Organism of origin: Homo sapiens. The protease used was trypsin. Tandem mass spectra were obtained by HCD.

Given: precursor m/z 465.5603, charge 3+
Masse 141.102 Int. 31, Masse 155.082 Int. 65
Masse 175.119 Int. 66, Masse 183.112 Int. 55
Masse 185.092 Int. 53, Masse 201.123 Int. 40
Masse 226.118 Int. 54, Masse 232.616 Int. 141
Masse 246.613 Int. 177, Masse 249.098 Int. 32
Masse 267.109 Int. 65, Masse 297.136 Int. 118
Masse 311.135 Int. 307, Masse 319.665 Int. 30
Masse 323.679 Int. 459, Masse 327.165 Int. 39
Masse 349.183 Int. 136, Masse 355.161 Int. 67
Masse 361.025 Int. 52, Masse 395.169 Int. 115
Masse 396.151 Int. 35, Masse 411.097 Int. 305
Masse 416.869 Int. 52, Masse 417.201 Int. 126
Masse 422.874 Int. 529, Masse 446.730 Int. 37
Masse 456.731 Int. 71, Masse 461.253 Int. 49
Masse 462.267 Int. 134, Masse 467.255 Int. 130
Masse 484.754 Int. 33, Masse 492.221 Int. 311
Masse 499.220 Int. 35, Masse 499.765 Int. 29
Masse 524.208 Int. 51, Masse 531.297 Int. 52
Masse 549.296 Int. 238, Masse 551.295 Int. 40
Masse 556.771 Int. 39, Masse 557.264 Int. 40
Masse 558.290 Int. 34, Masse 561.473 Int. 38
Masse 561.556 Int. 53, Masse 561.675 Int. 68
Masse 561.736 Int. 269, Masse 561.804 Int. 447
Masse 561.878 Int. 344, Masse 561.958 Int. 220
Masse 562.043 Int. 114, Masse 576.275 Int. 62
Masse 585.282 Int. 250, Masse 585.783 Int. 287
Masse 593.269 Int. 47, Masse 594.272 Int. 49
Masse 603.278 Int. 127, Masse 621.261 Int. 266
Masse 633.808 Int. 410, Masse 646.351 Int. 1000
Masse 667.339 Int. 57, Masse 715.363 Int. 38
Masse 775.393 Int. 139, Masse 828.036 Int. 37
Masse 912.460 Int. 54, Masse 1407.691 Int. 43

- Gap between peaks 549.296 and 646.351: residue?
  Delta = 97.055; match: proline (P) (residue mass 97.053).

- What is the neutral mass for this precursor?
  1393.659 Da, found by subtracting 1.00728 from the m/z and multiplying the difference by 3.

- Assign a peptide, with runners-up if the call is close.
  GAPGAEHEPSLSSR (0.99)

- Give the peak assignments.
  646.351 = y(6) | 422.874 = y(12) 3+ | 323.679 = y(6) 2+ | 633.808 = y(12) 2+ | 492.221 = internal PGAEH | 585.783 = y(11) 2+ isotope | 621.261 = internal PGAEHE | 585.282 = y(11) 2+ | 549.296 = y(5) | 775.393 = y(7) | 349.183 = y(3) | 462.267 = y(4) | 395.169 = internal GAEH | 456.731 = y(8) 2+ | 355.161 = internal PGAE | 175.119 = y(1) | 576.275 = y(11)-H2O 2+ | 226.118 = b(3) | 912.460 = y(8) | 556.771 = y(10) 2+ | 396.151 = internal EHE